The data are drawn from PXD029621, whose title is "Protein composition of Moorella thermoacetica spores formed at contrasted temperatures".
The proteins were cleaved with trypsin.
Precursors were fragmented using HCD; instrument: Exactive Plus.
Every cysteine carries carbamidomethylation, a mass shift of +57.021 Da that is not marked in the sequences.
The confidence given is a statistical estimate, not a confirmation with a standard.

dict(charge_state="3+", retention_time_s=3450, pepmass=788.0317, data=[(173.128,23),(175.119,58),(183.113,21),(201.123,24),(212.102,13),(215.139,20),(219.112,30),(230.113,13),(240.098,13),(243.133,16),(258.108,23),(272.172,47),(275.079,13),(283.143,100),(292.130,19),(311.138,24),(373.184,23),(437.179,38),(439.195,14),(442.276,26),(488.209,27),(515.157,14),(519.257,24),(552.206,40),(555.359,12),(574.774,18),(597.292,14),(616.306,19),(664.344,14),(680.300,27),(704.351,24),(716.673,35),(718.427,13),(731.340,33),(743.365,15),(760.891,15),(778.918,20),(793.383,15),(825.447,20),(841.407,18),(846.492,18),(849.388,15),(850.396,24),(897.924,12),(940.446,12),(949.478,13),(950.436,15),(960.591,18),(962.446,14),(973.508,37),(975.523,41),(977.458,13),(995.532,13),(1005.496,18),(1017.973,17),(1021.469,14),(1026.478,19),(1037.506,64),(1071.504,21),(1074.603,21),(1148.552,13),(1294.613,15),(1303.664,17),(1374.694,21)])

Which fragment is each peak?
175.119 = y1, 437.179 = y3, 552.206 = y4, 680.300 = y5, 793.383 = y6, 940.446 = y7, 1037.506 = y8, 519.257 = y8(2+), 1294.613 = y10, 704.351 = y11(2+), 760.891 = y12(2+), 897.924 = y14(2+), 962.446 = y15(2+), 1026.478 = y16(2+), 311.138 = b2, 439.195 = b3, 373.184 = y3-CH4SO, 488.209 = y4-CH4SO, 616.306 = y5-CH4SO, 973.508 = y8-CH4SO, 574.774 = y9-NH3(2+), 1017.973 = y16-NH3(2+), 283.143 = a2

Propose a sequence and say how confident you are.
FYQENCLLEQPFIKDM(ox)DR
Certainty: 99%